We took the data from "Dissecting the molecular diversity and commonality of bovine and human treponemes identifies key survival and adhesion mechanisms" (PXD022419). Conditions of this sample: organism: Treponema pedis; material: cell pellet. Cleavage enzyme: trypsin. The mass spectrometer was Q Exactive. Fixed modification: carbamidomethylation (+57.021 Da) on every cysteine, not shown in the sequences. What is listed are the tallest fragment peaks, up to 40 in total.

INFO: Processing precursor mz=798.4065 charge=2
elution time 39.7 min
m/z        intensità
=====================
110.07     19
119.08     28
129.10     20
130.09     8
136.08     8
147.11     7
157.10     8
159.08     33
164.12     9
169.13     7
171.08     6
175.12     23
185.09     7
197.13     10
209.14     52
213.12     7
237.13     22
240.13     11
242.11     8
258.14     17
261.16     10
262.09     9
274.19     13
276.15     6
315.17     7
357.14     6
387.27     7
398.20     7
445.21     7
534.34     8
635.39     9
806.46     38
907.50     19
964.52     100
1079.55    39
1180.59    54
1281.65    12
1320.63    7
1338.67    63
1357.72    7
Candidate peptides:
1. TGVGTTDGTGNTFIVR (99%)
Modifications: none
Precursor mass error: +2.1 ppm
Matched intensity: 66%
Backbone bonds with an ion: 13 of 15
Protein: Flagellar hook protein FlgE (flgE, S5ZSP0)
Location: 231-246
Peak annotations: {"internal GV-CO": 129.10, "internal GV": 157.10, "b2": 159.08, "y1": 175.12, "b3-H2O": 240.13, "b3": 258.14, "y2": 274.19, "b4": 315.17, "y3": 387.27, "b5-H2O": 398.20, "y4": 534.34, "y5": 635.39, "y7": 806.46, "y8": 907.50, "y9": 964.52, "y10": 1079.55, "y11": 1180.59, "y12": 1281.65, "y13": 1338.67}